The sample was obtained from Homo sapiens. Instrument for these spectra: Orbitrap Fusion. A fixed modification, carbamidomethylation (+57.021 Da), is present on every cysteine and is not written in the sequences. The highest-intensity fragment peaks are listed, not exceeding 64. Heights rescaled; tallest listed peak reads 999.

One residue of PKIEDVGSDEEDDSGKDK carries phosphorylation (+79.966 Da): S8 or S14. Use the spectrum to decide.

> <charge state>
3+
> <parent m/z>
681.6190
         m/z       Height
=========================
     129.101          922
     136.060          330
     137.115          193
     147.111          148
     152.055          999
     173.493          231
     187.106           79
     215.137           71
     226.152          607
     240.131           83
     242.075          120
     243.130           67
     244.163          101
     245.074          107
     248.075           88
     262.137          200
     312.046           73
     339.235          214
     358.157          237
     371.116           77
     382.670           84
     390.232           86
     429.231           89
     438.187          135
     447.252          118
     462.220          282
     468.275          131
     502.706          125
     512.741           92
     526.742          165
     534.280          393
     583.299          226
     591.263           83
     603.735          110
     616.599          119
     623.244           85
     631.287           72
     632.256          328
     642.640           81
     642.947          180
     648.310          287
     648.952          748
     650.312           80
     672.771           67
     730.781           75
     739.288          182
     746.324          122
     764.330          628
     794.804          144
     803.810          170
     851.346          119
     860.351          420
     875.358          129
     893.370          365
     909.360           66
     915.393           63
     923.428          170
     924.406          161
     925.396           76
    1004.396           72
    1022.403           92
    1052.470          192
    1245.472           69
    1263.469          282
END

The modification must be on S8, not on S14, to fit y5 at 534.280, y7 at 764.330 and y8 at 893.370. The modification is assigned to S8: PKIEDVGS(ph)DEEDDSGKDK.

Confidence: 99%
Marked peaks: y1 (147.111); y2 (262.137); y3 (390.232); y4 (447.252); y5 (534.280); y7 (764.330); y7^2+ (382.670); y8 (893.370); y9 (1022.403); y13^2+ (730.781); y16^2+ (909.360); b2 (226.152); b3 (339.235); b4 (468.275); b5 (583.299); y1-H2O (129.101); y3-NH3^2+ (187.106); y4-H2O (429.231); y6-H2O (631.287); y7-H2O (746.324); y8-H2O (875.358); y8-H2O^2+ (438.187); y11-H3PO4^2+ (603.735); y12-H3PO4 (1263.469); y12-H3PO4^2+ (632.256); y14-H3PO4^2+ (739.288); y15-H3PO4^2+ (803.810); y16-H3PO4^2+ (860.351); y17-H3PO4^2+ (924.406); b9-H3PO4 (923.428); b9-NH3 (1004.396); b9-H3PO4^2+ (462.220); b9-NH3^2+ (502.706); b10-H3PO4 (1052.470); b10-H3PO4^2+ (526.742); b11-H3PO4^2+ (591.263); prec-H3PO4^3+ (648.952); internal IE-CO (215.137); internal IE (243.130); internal ED (245.074); internal IED (358.157)